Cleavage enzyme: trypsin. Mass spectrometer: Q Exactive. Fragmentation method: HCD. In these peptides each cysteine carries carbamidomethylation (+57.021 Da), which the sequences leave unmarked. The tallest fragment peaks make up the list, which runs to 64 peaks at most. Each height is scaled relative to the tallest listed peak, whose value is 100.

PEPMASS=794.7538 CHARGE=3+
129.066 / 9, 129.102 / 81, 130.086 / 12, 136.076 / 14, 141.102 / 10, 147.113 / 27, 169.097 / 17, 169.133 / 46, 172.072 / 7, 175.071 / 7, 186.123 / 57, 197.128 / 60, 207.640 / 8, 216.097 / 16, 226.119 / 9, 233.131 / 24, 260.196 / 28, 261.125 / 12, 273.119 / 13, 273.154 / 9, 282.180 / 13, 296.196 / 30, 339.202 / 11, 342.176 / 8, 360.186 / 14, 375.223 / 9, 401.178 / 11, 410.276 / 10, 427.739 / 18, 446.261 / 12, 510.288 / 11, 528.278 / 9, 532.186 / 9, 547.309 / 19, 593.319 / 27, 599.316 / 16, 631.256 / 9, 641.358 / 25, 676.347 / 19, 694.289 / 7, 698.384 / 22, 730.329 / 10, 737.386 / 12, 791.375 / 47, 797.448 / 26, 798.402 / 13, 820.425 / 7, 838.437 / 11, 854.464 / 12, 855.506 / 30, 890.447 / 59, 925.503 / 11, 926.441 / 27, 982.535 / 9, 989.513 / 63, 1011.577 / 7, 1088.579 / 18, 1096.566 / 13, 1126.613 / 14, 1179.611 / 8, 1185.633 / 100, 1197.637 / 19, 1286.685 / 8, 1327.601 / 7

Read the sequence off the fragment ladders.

From precursor m/z 794.7538 and charge 3+, the neutral mass comes to 2381.240 Da.

From a start of water plus a proton (19.018), the y ions read from the C-terminal end:
y1 147.113: +128.095 = K
y2 260.196: +113.083 = L/I
y3 375.223: +115.027 = D
y4 446.261: +71.038 = A
y5 547.309: +101.048 = T
y6 676.347: +129.038 = E
y7 791.375: +115.028 = D
y8 890.447: +99.072 = V
y9 989.513: +99.066 = V
y10 1088.579: +99.066 = V
y11 1185.633: +97.054 = P
y12 1286.685: +101.052 = T
Going from the last y ion to the whole peptide (MH+): 1095.56 = a gap, left open

b series | from N-terminus | start H+ (1.007):
b2 175.071: +174.064 = a gap consistent with S + S
b4 360.186: +185.115 = a gap consistent with G + K
b6 528.278: +168.092 = a gap consistent with A + P
b7 641.358: +113.080 = L/I
b8 698.384: +57.026 = G
b9 797.448: +99.064 = V
b10 854.464: +57.016 = G
b11 925.503: +71.039 = A
b12 982.535: +57.032 = G
b13 1096.566: +114.031 = N

Reading, N- to C-terminus: <174.064><185.115><168.092>LGVGAGNTPVVVDETADLK (unresolved stretches are given as masses). Read L as L or I.

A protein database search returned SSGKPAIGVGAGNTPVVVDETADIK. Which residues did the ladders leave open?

SS accounts for the 174.064 gap (calc. 174.064).
GK accounts for the 185.115 gap (calc. 185.116).
PA accounts for the 168.092 gap (calc. 168.090).
Peptide mass: 2381.244 Da (calculated).

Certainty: almost certain
Annotated peaks: 129.066 = internal GA | 129.102 = y1-H2O | 130.086 = y1-NH3 | 141.102 = internal PA-CO | 147.113 = y1 | 169.097 = internal PA | 169.133 = internal PV-CO | 172.072 = internal GN | 175.071 = b2 | 186.123 = internal GK | 197.128 = internal PV | 216.097 = internal NT | 260.196 = y2 | 273.119 = internal GNT | 273.154 = internal SGK | 282.180 = internal PAI | 296.196 = internal PVV | 339.202 = internal PAIG | 342.176 = b4-H2O | 360.186 = b4 | 375.223 = y3 | 410.276 = internal KPAI | 427.739 = b10++ | 446.261 = y4 | 510.288 = internal PVVVD | 528.278 = b6 | 547.309 = y5 | 593.319 = y11++ | 599.316 = b14++ | 641.358 = b7 | 676.347 = y6 | 698.384 = b8 | 791.375 = y7 | 797.448 = b9 | 854.464 = b10 | 890.447 = y8 | 925.503 = b11 | 982.535 = b12 | 989.513 = y9 | 1088.579 = y10 | 1096.566 = b13 | 1179.611 = b14-H2O | 1185.633 = y11 | 1197.637 = b14 | 1286.685 = y12